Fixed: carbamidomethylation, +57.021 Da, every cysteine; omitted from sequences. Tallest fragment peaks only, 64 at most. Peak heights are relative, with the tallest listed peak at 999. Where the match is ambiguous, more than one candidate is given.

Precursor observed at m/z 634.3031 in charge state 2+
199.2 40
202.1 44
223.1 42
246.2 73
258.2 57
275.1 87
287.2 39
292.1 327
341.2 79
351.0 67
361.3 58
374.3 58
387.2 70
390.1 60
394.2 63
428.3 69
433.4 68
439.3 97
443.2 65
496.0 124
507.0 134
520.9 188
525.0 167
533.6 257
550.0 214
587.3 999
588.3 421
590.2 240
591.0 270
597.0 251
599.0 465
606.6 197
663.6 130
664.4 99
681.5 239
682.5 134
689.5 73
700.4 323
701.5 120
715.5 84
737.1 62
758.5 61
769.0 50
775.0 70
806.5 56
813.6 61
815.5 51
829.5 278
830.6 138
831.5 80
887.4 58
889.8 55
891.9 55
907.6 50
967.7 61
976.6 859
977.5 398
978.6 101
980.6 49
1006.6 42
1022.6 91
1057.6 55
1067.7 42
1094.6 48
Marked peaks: 587.3 = y5, 976.6 = y8, 588.3 = y5 isotope, 977.5 = y8 isotope, 292.1 = b2, 700.4 = y6, 829.5 = y7, 681.5 = b5, 830.6 = y7 isotope, 682.5 = b5 isotope, 701.5 = y6 isotope, 439.3 = b3, 1022.6 = b8, 275.1 = b2-NH3, 246.2 = y2, 361.3 = y3, 907.6 = b7
Proposed peptide: YQFELPEDAR [98%]
Molecular formula: C57H82N14O19
Calculated monoisotopic mass: 1266.5881 Da
Precursor error: +2.8 ppm
Cleavages seen: 6 of 9
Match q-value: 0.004
Neutral mass: 1266.592 Da

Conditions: This one is from Populus tremula x Populus alba. Experimental condition: strain: INRA 717-1B4; material: leaf; extract: chitin bead affinity pull-down, SDS-PAGE gel slice in-gel tryptic digest. Protease for the digest: trypsin. Data were collected on LTQ Orbitrap Velos. The fragment scans are low resolution (about ±0.5 m/z).